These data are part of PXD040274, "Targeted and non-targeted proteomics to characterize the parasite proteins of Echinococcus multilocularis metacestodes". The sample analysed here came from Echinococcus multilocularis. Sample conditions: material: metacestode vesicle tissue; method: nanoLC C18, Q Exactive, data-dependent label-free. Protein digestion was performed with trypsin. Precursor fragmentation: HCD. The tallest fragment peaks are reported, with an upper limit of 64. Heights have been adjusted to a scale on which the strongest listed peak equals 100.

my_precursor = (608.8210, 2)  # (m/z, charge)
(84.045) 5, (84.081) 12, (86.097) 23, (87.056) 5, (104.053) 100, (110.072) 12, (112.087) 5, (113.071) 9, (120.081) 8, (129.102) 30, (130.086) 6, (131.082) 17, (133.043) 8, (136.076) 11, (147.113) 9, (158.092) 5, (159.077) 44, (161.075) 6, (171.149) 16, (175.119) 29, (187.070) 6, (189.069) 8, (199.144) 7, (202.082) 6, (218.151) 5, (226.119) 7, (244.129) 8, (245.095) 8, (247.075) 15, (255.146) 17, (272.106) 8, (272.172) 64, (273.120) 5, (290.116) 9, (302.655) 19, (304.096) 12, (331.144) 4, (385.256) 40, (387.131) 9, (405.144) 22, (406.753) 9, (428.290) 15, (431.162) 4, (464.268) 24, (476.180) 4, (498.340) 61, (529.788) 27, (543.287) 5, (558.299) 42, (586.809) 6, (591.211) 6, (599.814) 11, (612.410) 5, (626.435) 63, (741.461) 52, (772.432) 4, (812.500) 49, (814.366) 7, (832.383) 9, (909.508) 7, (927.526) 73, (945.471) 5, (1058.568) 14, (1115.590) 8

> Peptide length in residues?
Number of residues: 11.

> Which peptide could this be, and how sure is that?
TGMDADKLLPR
Posterior probability: 0.99
Other possibilities: -

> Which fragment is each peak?
175.119 -> y1 | 272.172 -> y2 | 385.256 -> y3 | 498.340 -> y4 | 626.435 -> y5 | 741.461 -> y6 | 812.500 -> y7 | 406.753 -> y7^2+ | 927.526 -> y8 | 464.268 -> y8^2+ | 1058.568 -> y9 | 529.788 -> y9^2+ | 1115.590 -> y10 | 558.299 -> y10^2+ | 159.077 -> b2 | 290.116 -> b3 | 405.144 -> b4 | 476.180 -> b5 | 591.211 -> b6 | 832.383 -> b8 | 945.471 -> b9 | 158.092 -> y1-NH3 | 255.146 -> y2-NH3 | 909.508 -> y8-H2O | 272.106 -> b3-H2O | 387.131 -> b4-H2O | 131.082 -> a2 | 599.814 -> precursor-H2O^2+ | 161.075 -> internal-GM-CO | 187.070 -> internal-DA | 189.069 -> internal-GM | 244.129 -> internal-DK | 247.075 -> internal-MD | 304.096 -> internal-GMD | 84.081 -> Imm-K-NH3 | 86.097 -> Imm-L/I | 104.053 -> Imm-M | 112.087 -> Imm-R-NH3

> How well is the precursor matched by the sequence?
The m/z should be 608.8214 in theory, so the error is -0.6 ppm.

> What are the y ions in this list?
y1, y2, y3, y4, y5, y6, y7, y8, y9 and y10.

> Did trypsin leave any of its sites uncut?
Missed cleavage count: 1; located after K7.

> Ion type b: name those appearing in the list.
b2, b3, b4, b5, b6, b8 and b9.